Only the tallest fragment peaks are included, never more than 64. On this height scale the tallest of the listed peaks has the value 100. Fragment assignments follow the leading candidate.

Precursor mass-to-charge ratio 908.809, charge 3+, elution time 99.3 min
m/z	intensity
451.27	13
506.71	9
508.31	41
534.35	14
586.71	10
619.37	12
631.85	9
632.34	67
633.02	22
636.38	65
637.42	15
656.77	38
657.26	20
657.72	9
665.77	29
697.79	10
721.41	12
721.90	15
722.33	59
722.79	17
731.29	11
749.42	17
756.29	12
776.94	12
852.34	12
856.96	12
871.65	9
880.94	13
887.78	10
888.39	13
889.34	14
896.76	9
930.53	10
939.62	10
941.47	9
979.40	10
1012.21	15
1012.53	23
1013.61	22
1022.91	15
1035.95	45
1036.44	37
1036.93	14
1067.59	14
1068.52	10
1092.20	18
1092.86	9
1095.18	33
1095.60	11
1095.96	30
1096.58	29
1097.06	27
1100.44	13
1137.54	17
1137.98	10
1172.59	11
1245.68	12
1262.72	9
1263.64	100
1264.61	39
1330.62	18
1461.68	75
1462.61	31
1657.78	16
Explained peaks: y1 at 451.27, y2 at 508.31, y3 at 636.38, y4 at 749.42, y7 at 1067.59, y7^2 at 534.35, y9 at 1263.64, y9^2 at 632.34, y10^2 at 697.79, y12^2 at 776.94, y13^2 at 856.96, b6 at 1012.53, b7 at 1172.59, b9 at 1330.62, b9^2 at 665.77, b10 at 1461.68, b10^2 at 731.29, b12 at 1657.78, b18^2 at 1137.54, y3-NH3 at 619.37, y9-H2O at 1245.68, b9-H2O^2 at 656.77, b10-H2O^2 at 722.33, b15-H2O^2 at 979.40, b16-H2O^2 at 1035.95, y3 13C at 637.42, y7 13C at 1068.52, y9 13C at 1264.61, b10 13C at 1462.61
Proposed sequence: (+304.21)-TFVFNVC(+57.02)GTMPVC(+57.02)GTIQGK(+304.21), confident
Mods: a TMTpro tag on the N-terminus, carbamidomethylation on C7, carbamidomethylation on C13 and a TMTpro tag on K19
Elemental formula: C108[13C]14H196N26[15N]4O33S3
Share of listed intensity explained: 61%
Bond coverage: 9 of 18
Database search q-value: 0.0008
Residues whose order the peaks leave open: T1-V6, G8-T9, P11-V12, C13-T15

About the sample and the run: The sample was prepared from Macaca mulatta. The sample: run type: fraction series; material: seminal fluid; mixed conditions: pre-THC, moderate THC, heavy THC and post-discontinuation samples plus pooled reference. Digestion was done with trypsin. The instrument used was Orbitrap Fusion. Fragment tolerance: 0.5 m/z.